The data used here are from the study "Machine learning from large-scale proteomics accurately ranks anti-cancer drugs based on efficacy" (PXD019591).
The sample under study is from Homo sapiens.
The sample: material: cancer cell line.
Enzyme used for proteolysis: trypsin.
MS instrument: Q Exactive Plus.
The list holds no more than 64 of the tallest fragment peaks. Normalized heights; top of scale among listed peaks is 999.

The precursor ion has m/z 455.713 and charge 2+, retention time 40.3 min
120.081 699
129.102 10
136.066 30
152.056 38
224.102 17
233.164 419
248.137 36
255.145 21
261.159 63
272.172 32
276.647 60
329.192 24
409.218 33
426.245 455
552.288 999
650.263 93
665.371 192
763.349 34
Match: FLGS[Phospho]PGPR
ID confidence: 0.99
PTMs: phosphorylation on S4; Molecular formula: C38H60N11O13P; Calculated mass: 909.4110 Da; Intensity explained: 97%; Protein: Oxysterol-binding protein-related protein 5 (OSBPL5, Q9H0X9); Taxon: Homo sapiens; Precursor neutral mass: 909.411 Da; Cleavage: one end was not made by the enzyme
Assigned peaks: F immonium (120.081) | a2 (233.164) | y5-H3PO4++ (248.137) | y2-NH3 (255.145) | b2 (261.159) | y2 (272.172) | y6-H3PO4++ (276.647) | y3 (329.192) | y4-NH3 (409.218) | y4 (426.245) | y6-H3PO4 (552.288) | y6 (650.263) | y7-H3PO4 (665.371) | y7 (763.349)